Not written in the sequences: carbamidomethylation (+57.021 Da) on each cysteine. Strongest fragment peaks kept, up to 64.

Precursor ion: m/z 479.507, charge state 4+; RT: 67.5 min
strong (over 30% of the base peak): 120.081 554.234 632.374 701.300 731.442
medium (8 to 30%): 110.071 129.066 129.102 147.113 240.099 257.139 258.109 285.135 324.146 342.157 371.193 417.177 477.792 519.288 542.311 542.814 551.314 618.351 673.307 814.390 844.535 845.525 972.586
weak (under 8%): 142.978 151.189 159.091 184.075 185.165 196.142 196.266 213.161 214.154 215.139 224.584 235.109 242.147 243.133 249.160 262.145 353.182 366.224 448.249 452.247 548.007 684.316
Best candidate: HFGPDFLEQIVLTRDK (confident, 99%)
Modified residues: none
Elemental formula: C88H135N23O25
Calculated mass: 1913.9999 Da
Share of listed intensity explained: 80%
Protein match: 5'(3')-deoxyribonucleotidase, mitochondrial (Nt5m, Q8VCE6)
Location: 142-157
Protein's organism: Mus musculus
Residues whose order the peaks leave open: H1-F2, P4-D5, Q9-I10, T13-D15
Fragment assignments:
* 147.11 = y1
* 519.29 = y4
* 632.37 = y5
* 731.44 = y6
* 366.22 = y6(2+)
* 972.59 = y8
* 551.31 = y9(2+)
* 285.14 = b2
* 342.16 = b3
* 554.23 = b5
* 701.30 = b6
* 814.39 = b7
* 129.10 = y1-18
* 477.79 = y8-18(2+)
* 542.31 = y9-18(2+)
* 324.15 = b3-18
* 257.14 = a2
* 673.31 = a6
* 185.17 = int(IV-28)
* 213.16 = int(IV)
* 215.14 = int(LT)
* 240.10 = int(EQ-18)
* 243.13 = int(LE)
* 258.11 = int(EQ)
* 353.18 = int(LEQ-18)
* 371.19 = int(LEQ)
* 417.18 = int(FGPD)
* 110.07 = H immonium
* 120.08 = F immonium
* 542.81 = y9-18(2+)+i

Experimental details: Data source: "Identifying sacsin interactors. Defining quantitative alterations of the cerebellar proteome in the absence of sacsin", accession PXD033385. The study covers Homo sapiens and Mus musculus. Sample details: strain: C57BL/6; material: cerebellum; genotype: wild type; extract: whole tissue lysate (8 M urea); method: Orbitrap Exploris 480. Cleaved with trypsin. Fragmented by HCD.